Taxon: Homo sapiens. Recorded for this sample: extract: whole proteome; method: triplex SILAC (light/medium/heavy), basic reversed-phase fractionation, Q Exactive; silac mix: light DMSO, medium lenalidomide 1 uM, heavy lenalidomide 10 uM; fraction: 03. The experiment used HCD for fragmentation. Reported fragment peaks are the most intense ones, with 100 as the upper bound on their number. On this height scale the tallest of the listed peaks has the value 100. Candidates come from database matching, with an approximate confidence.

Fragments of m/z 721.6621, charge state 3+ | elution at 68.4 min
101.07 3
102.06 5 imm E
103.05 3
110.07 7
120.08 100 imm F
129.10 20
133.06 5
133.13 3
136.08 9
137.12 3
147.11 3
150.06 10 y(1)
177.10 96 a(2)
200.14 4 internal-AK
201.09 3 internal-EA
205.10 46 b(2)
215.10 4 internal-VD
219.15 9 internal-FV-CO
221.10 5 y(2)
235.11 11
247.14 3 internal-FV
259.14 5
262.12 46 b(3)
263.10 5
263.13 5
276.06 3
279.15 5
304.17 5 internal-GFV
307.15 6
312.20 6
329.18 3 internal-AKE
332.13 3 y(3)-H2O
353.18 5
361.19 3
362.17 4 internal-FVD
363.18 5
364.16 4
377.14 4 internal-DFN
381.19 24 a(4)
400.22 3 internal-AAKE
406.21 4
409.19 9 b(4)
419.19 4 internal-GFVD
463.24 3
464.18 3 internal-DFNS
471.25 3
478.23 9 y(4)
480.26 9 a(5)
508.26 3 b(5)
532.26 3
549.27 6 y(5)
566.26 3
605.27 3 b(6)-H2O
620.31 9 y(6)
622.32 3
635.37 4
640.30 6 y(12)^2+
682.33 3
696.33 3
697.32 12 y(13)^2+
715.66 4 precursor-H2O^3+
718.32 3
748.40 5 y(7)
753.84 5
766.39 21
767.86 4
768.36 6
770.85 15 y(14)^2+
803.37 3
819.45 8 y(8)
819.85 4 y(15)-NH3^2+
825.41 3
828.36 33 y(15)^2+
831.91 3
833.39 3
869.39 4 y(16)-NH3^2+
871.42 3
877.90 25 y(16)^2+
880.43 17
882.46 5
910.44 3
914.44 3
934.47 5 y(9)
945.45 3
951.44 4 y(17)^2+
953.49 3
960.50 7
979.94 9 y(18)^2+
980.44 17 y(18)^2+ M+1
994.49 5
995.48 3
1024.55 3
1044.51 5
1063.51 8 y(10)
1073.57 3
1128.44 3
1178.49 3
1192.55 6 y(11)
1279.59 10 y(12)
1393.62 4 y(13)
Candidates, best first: {"GFGFVDFNSEEDAKAAKEAM": "very strong, 99%"}
Mods: none
Calculated mass: 2161.9626 Da
Share of listed intensity explained: 70%
Organism: Homo sapiens
Measured neutral mass: 2161.964 Da
Residues the ladder does not order: G1-F2, K17-E18